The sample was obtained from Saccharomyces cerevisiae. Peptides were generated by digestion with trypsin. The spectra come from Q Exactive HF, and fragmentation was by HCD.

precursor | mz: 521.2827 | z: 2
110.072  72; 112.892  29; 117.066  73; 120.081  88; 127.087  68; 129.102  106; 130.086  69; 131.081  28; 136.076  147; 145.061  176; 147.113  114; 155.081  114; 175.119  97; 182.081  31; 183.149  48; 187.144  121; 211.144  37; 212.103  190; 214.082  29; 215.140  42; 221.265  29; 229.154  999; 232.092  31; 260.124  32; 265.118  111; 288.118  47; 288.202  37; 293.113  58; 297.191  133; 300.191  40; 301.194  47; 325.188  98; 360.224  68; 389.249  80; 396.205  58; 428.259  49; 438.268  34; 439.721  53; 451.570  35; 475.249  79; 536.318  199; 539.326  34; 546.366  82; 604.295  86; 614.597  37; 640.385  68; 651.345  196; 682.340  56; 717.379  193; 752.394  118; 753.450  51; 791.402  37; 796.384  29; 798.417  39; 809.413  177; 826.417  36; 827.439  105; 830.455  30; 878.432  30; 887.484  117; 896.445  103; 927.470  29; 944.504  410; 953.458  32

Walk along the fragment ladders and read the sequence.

With m/z 521.2827 and charge 2+, the precursor has a neutral mass of 1040.551 Da.

Beginning at water plus a proton (19.018), read the y ions from the C-terminus:
y1 147.113: +128.095 = K
y3 360.224: +213.111 = a gap that may be G + R, or N + V (this step gives no order)
y4 475.249: +115.025 = D
y5 604.295: +129.046 = E
y6 717.379: +113.084 = L/I
y7 830.455: +113.076 = L/I
y8 887.484: +57.029 = G
y9 944.504: +57.020 = G
The whole peptide (MH+) lies 97.05 above the last y ion, matching P

b ladder, starting at 1.007 for a proton, read from the N-terminus:
b2 155.081: +154.074 = a gap that may be G + P (this step gives no order)
b3 212.103: +57.022 = G
b4 325.188: +113.085 = L/I
b5 438.268: +113.080 = L/I
b7 682.340: +244.072 = a gap that may be D + E, or M(+15.99) + P (this step gives no order)
b8 796.384: +114.044 = N
Remaining mass between the last b ion and MH+ - H2O: 227.16 = a gap that may be K + V (this step gives no order)

From b 796.384, y 147.113 and the neutral mass: 99.07 = V

Match = PGGLLEDNVK, mass (calc.) = 1040.550 Da. The mass differences alone cannot distinguish L from I.

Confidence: 0.99
Annotation: 127.087 a(2) | 129.102 y(1)-H2O | 130.086 y(1)-NH3 | 147.113 y(1) | 155.081 b(2) | 212.103 b(3) | 229.154 y(2)-NH3 | 297.191 a(4) | 325.188 b(4) | 360.224 y(3) | 438.268 b(5) | 475.249 y(4) | 604.295 y(5) | 682.340 b(7) | 717.379 y(6) | 796.384 b(8) | 830.455 y(7) | 878.432 b(9)-NH3 | 887.484 y(8) | 927.470 y(9)-NH3 | 944.504 y(9)